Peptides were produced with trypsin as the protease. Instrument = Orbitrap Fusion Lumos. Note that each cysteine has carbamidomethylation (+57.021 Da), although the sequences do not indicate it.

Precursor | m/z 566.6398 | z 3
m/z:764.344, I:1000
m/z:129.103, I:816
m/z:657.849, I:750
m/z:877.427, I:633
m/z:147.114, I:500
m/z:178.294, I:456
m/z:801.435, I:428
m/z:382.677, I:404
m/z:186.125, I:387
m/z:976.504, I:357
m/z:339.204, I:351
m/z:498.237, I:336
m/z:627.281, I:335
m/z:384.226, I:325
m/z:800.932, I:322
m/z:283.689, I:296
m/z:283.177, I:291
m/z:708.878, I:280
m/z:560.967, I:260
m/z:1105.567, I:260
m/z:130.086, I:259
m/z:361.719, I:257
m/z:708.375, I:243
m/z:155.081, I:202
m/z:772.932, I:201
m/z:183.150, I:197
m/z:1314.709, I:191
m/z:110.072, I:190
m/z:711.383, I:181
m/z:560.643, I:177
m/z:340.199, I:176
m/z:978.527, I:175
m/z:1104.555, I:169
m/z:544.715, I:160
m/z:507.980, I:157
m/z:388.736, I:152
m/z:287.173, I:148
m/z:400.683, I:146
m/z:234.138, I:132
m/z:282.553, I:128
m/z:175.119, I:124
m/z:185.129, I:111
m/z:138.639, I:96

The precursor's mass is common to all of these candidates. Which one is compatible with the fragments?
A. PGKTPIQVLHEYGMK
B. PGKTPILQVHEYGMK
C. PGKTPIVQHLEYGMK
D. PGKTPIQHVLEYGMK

A fits best. The b and y ion matches total 16 for A, 13 for B, 12 for C and 13 for D.

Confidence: 99%
Explained peaks: 110.072 -> H immonium, 129.103 -> y1-H2O, 130.086 -> y1-NH3, 147.114 -> y1, 155.081 -> b2, 186.125 -> int. GK, 283.177 -> b3, 287.173 -> int. GKT, 339.204 -> int. PIQ, 361.719 -> b7²⁺, 382.677 -> y6²⁺, 384.226 -> b4, 498.237 -> y4, 560.643 -> p-H2O³⁺, 560.967 -> p-NH3³⁺, 627.281 -> y5, 657.849 -> y11²⁺, 708.375 -> y12²⁺, 708.878 -> y12²⁺ iso1, 764.344 -> y6, 800.932 -> y14²⁺, 801.435 -> y14²⁺ iso1, 877.427 -> y7, 976.504 -> y8, 1104.555 -> y9, 1314.709 -> y11